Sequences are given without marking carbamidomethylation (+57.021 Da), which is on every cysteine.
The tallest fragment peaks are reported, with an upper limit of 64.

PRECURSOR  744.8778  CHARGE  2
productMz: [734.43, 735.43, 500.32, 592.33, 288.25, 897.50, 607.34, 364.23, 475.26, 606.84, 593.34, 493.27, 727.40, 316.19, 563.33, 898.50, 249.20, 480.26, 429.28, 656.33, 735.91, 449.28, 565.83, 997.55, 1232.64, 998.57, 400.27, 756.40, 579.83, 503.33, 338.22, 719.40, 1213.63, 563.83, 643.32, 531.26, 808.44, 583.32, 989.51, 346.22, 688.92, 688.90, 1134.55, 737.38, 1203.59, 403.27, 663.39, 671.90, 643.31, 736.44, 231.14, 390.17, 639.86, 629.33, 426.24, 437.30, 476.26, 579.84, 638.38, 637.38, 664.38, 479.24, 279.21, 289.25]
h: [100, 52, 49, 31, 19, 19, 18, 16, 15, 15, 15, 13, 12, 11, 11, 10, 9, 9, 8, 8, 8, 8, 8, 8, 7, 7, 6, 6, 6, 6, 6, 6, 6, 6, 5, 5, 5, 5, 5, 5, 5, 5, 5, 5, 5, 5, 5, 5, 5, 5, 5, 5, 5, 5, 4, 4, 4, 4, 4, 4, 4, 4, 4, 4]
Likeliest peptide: YLSEVYPHPDLR
Estimated probability: 0.99
Chemical formula: C69H101N17O20 | Monoisotopic mass: 1487.7409 Da | Error: +0.1 ppm | Bonds covered: 10 of 11 | Taxon: Saccharomyces cerevisiae | Precursor neutral mass: 1487.741 Da | Residues whose order the peaks leave open: L11-R12
Peaks accounted for:
a2	249.20
y2	288.25
b3-H2O	346.22
b3	364.23
y3	403.27
y7²⁺	449.28
b4-H2O	475.26
b4	493.27
y4	500.32
y9²⁺	563.33
b5	592.33
b5 iso1	593.34
y10²⁺	606.84
y5	637.38
y11²⁺	663.39
a6	727.40
y6	734.43
y6 iso1	735.43
precursor-H2O²⁺	735.91
b6-H2O	737.38
y7	897.50
y7 iso1	898.50
b8	989.51

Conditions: The sample was obtained from Saccharomyces cerevisiae. Vacuoles isolated from stationary-phase yeast cells; label-free LC-MS/MS acquired on Orbitrap Eclipse and timsTOF Pro for cross-validation. Conditions of this sample: strain: BY4741; material: isolated vacuoles; genotype: vps35 deletion; time: stationary phase. The proteins underwent trypsin digestion. Fragment masses are of low resolution, good to about 0.5 m/z.